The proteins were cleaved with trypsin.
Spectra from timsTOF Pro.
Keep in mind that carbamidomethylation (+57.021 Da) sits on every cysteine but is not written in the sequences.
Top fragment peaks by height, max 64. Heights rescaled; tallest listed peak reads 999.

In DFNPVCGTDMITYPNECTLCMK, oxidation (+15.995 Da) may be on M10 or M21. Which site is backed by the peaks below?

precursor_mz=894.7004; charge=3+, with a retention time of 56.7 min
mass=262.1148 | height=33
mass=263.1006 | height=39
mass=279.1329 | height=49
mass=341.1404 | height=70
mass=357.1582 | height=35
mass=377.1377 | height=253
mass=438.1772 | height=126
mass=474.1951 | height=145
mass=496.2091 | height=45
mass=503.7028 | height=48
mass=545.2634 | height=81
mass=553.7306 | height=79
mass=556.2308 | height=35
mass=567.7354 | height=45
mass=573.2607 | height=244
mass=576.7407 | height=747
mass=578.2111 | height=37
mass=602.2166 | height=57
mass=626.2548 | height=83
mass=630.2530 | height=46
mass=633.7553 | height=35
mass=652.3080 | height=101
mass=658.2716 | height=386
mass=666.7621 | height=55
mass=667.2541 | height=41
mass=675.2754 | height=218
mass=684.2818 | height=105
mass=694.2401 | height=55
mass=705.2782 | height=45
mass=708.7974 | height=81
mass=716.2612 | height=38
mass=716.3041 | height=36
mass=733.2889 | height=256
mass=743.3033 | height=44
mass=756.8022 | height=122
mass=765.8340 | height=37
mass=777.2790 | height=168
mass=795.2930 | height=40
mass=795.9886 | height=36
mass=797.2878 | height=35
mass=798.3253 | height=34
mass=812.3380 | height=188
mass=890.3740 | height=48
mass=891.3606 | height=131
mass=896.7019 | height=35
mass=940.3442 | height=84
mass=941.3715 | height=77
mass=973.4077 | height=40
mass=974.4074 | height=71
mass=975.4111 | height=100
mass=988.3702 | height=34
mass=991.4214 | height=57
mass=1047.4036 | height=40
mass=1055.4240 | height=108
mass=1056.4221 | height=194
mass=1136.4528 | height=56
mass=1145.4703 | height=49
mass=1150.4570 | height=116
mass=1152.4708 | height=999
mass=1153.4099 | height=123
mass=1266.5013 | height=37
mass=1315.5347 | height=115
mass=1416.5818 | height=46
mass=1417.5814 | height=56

Judged by y9²⁺ at 576.7407, y10²⁺ at 658.2716 and y9 at 1152.4708, the fit is to M10 and not to M21. site: M10 | peptide: DFNPVCGTDM[+15.9949]ITYPNECTLCMK.

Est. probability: 99%
Interpreted peaks: 262.11 internal-FN, 263.10 b2, 341.14 internal-PNE, 357.16 internal-PVC, 377.14 b3, 438.18 y3, 474.20 b4, 545.26 a5, 556.23 b5-NH3, 567.74 y9-H2O²⁺, 573.26 b5, 576.74 y9²⁺, 602.22 internal-PNECT, 630.25 internal-PVCGTD, 652.31 y5, 658.27 y10²⁺, 708.80 y11²⁺, 716.26 b6-NH3, 733.29 b6, 812.34 y6, 891.36 b8, 941.37 y7, 975.41 y16²⁺, 988.37 b9-H2O, 1055.42 y8, 1152.47 y9, 1153.41 b10, 1266.50 b11, 1315.53 y10, 1416.58 y11, 1417.58 y11 13C